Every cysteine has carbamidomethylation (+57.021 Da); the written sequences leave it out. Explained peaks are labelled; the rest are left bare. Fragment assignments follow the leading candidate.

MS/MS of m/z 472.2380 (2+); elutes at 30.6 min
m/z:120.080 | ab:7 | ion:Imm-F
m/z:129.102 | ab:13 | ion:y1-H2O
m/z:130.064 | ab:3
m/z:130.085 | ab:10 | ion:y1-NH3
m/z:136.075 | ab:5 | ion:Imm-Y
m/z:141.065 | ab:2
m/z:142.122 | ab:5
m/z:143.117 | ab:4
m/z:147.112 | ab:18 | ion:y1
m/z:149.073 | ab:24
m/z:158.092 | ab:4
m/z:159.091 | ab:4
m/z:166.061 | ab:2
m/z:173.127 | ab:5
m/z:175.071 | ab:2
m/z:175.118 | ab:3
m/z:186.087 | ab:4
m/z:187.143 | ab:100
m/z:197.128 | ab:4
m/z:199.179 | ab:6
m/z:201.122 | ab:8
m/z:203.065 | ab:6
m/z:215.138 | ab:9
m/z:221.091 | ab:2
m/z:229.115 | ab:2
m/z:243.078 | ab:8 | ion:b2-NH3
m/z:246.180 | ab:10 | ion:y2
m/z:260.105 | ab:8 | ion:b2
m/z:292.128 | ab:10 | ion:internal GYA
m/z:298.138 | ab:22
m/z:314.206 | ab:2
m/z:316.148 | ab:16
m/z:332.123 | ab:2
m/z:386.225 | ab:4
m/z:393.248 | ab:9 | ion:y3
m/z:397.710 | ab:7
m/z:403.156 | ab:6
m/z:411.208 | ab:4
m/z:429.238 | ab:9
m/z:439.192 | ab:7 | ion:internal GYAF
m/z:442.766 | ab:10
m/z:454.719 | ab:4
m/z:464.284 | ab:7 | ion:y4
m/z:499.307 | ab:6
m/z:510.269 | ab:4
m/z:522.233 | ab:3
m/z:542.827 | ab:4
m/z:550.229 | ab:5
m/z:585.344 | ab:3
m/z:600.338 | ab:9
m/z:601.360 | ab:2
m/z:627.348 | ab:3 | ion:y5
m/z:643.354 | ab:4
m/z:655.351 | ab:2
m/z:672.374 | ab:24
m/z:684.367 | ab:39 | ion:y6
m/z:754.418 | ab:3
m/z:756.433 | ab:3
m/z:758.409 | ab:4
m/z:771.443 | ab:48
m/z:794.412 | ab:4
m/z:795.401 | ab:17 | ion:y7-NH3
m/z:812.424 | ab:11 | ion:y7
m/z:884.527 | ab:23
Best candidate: MQGYAFVK 0.99
Theoretical neutral mass: 942.4633 Da | Explained intensity: 29% | Bond coverage: 7 of 7 | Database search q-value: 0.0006 | Protein: Cytotoxic granule-associated RNA binding protein tiar-1 (tiar-1, Q95QV8) | Taxon: Caenorhabditis elegans | Order taken from the database: none

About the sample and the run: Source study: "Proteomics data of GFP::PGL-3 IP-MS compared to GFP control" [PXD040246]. The sample originates from Caenorhabditis elegans. Experimental condition: material: embryos; treatment: heat stress (26 °C); extract: GFP-Trap immunoprecipitation. Enzymatic digestion was performed using trypsin. These are HCD spectra acquired on Orbitrap Exploris 480.